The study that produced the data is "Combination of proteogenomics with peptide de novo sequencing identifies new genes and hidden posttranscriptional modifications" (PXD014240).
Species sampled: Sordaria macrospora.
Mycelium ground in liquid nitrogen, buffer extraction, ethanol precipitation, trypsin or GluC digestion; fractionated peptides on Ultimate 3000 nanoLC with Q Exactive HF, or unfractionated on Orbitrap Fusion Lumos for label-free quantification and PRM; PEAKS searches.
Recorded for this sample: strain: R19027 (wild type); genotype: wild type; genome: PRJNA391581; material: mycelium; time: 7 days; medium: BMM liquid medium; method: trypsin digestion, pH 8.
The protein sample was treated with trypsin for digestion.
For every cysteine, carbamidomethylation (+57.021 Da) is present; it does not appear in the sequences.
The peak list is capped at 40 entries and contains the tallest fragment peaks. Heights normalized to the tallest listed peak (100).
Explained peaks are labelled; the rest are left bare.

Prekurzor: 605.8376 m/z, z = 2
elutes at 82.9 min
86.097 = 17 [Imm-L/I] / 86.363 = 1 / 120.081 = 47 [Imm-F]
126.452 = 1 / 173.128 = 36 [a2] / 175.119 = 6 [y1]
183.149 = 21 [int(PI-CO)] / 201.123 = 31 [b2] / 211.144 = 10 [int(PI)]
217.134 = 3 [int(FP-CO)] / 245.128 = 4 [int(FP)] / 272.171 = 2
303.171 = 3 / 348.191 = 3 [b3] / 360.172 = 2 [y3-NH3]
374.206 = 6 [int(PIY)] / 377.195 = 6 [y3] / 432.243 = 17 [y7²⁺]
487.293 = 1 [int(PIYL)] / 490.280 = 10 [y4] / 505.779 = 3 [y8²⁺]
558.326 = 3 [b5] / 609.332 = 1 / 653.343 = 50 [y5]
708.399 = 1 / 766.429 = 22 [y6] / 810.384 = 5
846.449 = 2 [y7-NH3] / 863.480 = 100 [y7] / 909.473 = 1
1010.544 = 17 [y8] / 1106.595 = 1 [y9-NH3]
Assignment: SLFPIYLAMR, 99%
Chemical formula: C58H91N13O13S
Calculated monoisotopic mass: 1209.6580 Da
Precursor mass error: +2.2 ppm
Matched intensity: 96%
Bond coverage: 7 of 9
Species: Sordaria macrospora
Neutral mass: 1209.661 Da
Specificity: one end was not made by the enzyme